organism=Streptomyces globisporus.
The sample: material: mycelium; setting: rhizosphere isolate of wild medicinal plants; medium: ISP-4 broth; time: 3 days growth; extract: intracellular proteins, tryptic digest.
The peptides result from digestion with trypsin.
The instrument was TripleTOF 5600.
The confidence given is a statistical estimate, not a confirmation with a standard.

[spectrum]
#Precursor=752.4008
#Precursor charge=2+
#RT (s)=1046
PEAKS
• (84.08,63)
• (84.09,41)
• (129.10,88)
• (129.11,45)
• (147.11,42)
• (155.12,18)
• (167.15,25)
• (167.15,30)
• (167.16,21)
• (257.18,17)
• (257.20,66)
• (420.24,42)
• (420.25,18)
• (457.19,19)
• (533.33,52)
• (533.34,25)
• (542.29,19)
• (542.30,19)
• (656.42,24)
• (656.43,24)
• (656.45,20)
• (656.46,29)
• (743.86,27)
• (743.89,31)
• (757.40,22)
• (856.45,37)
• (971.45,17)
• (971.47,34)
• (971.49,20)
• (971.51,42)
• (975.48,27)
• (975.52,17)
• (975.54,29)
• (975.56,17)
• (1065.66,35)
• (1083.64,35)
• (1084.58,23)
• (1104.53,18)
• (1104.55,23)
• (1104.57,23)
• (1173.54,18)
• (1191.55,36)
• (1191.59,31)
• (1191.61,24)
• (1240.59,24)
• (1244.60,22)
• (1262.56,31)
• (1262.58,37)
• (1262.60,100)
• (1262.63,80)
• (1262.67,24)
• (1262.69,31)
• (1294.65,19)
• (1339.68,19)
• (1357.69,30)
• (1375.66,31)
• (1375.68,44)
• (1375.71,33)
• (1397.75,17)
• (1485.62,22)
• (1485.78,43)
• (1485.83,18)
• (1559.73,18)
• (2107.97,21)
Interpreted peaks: 147.11 (y1); 420.24 (y4); 533.33 (y5); 975.52 (y9); 1104.55 (y10); 1191.59 (y11); 1262.63 (y12); 1375.71 (y13); 757.40 (b7); 856.45 (b8); 971.47 (b9); 1084.58 (b10); 1357.69 (b13); 129.10 (y1-H2O); 1244.60 (y12-H2O); 1339.68 (b13-H2O); 743.89 (precursor-NH3++); 84.08 (imm(K-NH3))
Top hit: KLASENNVDLSSVK 0.99
Modifications: none; Calculated monoisotopic mass: 1502.7940 Da; Precursor mass error: -4.6 ppm; Matched intensity: 34%; Bonds covered: 10 of 13; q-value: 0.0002; Observed mass: 1502.787 Da; Order not shown by the fragments: S11-V13